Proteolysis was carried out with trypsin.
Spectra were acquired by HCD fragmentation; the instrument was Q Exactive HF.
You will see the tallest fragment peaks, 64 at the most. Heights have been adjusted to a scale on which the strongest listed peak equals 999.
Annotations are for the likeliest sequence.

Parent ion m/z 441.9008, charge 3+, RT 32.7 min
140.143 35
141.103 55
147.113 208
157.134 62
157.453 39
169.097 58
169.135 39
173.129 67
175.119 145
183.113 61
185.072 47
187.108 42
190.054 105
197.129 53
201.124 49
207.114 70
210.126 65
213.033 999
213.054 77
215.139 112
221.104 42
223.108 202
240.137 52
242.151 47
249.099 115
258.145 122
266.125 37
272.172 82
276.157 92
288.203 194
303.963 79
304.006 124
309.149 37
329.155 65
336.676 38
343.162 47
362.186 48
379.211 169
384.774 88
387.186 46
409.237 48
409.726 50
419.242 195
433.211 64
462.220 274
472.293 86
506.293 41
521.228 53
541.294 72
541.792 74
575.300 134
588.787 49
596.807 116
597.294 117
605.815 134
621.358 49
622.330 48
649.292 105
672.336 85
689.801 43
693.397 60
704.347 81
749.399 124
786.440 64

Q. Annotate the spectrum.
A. y1+ (147.11), b2+ (242.15), y2-H2O+ (258.15), y2+ (276.16), b3-NH3+ (362.19), b3+ (379.21), y3-H2O+ (387.19), y4+ (462.22), y5+ (575.30), y10-H2O++ (596.81), y10-NH3++ (597.29), y10++ (605.82), y6+ (704.35), b6+ (749.40)

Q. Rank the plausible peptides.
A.
1) LQHIQELGEEK (confident, 99%)

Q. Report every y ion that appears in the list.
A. y1, y2, y4, y5, y6 and y10.